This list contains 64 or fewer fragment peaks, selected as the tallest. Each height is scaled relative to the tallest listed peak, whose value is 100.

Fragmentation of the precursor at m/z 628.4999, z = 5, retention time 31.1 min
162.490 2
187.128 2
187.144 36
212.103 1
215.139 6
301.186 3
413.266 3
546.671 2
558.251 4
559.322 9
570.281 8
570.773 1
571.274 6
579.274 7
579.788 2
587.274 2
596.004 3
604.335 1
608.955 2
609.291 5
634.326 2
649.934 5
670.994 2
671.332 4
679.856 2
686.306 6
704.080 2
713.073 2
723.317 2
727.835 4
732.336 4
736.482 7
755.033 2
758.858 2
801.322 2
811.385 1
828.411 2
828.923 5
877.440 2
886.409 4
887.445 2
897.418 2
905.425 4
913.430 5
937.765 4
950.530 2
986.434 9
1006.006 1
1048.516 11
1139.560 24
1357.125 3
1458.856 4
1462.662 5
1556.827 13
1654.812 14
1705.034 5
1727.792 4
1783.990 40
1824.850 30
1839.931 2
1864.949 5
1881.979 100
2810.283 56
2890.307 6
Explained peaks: 301.186 [y3 +GPK], 1139.560 [y10], 570.281 [y10 2+], 634.326 [y11 2+ +K], 1727.792 [y14 +YC[+57.0215]H], 1824.850 [y15 +P], 608.955 [y15 3+], 1357.125 [y24 2+], 2810.283 [y25 +P], 1462.662 [y26 2+ +N], 215.139 [b2 +TL], 187.144 [a2], 212.103 [internal-PGG], 686.306 [internal-PYC[+57.0215]HK], 609.291 [y15 3+ 13C]
Sequence: TLNPGGHAEHDGKPYC[+57.0215]HKPC[+57.0215]YAALYGPK 90%
PTMs: carbamidomethylation on C16 and carbamidomethylation on C20
Chemical formula: C139H204N40O40S2
Theoretical neutral mass: 3137.4600 Da
Share of listed intensity explained: 37%
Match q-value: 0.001

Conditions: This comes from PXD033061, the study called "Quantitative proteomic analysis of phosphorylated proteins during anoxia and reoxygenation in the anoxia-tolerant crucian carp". Sample source (organism): Carassius carassius. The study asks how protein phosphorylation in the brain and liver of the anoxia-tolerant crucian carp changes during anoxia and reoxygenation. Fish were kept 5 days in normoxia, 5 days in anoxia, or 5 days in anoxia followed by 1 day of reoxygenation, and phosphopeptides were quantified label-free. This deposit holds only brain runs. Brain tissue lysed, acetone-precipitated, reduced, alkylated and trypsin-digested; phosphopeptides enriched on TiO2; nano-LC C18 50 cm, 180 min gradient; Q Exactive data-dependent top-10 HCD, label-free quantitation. The sample: material: brain; extract: phosphopeptides (TiO2 enrichment). Digestion enzyme: trypsin. Instrument for these spectra: Q Exactive.